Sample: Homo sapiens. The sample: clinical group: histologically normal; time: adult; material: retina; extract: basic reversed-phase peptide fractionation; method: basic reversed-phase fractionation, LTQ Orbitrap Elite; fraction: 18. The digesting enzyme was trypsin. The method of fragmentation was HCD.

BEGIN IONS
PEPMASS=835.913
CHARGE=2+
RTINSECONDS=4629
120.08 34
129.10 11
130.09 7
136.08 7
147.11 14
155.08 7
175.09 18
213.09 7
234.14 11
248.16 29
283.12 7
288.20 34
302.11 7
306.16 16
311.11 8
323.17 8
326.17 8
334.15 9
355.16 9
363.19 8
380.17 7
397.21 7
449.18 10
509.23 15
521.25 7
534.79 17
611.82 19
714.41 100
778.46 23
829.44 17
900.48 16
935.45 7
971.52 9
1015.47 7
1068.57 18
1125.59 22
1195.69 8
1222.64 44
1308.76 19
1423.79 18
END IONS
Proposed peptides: {"FWDPGPAADPLTDLR": "99%"}
Calculated mass: 1669.8100 Da; Backbone bonds with an ion: 9 of 14; Protein match: Phospholipid-transporting ATPase ABCA7 (ABCA7, Q8IZY2); Residues: 483-497; Taxon: Homo sapiens; Residues the ladder does not order: F1-W2, P10-D13, L14-R15
Identified fragments: 714.41 (y6+) | 1222.64 (y12+) | 120.08 (imm F) | 288.20 (y2+) | 1125.59 (y11+) | 611.82 (y12++) | 1068.57 (y10+) | 534.79 (y10++) | 829.44 (y7+) | 306.16 (a2+) | 900.48 (y8+) | 509.23 (internal PGPAAD) | 449.18 (b3+) | 971.52 (y9+) | 355.16 (internal PAAD) | 334.15 (b2+) | 326.17 (internal DPL) | 323.17 (internal PGPA) | 397.21 (internal ADPL) | 302.11 (internal WD) | 213.09 (internal DP) | 155.08 (internal PG)